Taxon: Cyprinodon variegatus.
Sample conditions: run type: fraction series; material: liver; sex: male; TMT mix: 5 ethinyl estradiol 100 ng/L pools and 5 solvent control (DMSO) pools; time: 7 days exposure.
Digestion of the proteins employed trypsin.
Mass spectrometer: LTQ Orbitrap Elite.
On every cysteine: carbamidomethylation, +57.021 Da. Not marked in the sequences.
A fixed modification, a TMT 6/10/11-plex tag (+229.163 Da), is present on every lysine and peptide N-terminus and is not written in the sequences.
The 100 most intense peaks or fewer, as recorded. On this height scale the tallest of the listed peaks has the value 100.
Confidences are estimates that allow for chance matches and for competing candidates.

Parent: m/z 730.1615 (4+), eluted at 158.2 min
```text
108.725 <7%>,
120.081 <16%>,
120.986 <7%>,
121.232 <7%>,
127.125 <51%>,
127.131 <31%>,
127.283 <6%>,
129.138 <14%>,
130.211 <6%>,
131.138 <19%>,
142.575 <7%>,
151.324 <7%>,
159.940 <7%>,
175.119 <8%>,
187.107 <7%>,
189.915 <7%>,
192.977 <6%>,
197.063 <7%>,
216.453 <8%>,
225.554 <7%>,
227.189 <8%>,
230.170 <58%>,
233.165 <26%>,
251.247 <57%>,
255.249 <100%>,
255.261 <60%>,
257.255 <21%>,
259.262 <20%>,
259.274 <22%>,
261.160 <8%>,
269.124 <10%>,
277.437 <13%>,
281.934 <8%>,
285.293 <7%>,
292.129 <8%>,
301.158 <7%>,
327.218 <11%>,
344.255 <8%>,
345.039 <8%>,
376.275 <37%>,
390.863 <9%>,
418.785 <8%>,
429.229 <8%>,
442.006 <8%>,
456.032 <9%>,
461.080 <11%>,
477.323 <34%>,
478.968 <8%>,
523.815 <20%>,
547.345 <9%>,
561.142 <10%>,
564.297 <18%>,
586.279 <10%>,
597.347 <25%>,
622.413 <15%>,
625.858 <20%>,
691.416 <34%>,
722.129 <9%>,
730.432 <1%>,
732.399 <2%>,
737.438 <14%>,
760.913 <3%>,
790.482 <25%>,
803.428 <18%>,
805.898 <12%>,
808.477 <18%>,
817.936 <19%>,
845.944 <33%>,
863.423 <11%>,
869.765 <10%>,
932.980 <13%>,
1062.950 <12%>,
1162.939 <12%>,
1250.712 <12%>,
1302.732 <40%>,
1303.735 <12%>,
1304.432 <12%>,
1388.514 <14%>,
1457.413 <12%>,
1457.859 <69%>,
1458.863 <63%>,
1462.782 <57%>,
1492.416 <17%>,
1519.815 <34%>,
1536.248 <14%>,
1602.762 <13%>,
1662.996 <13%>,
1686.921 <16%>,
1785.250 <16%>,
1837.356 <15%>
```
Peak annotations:
ion	m/z
y1 +K	376.28
y2 +T	477.32
y4 +DV	691.42
y5 +V	790.48
b4++	523.82
b5++ +F	597.35
b6 +G	1250.71
b6++	625.86
b8 +PD	1462.78
b9 +G	1519.82
b11++ +NG	845.94
internal NGP	269.12
immonium F	120.08
intact tag	230.17
reporter ion	127.13
reporter ion	127.13
reporter ion	129.14
reporter ion	131.14
Call: KIWCFGPDGNGPNLLVDVTK
How sure: 0.99
Could also be: none found
Error: +1.0 ppm
Share of listed intensity explained: 33%
Cleavages seen: 10 of 19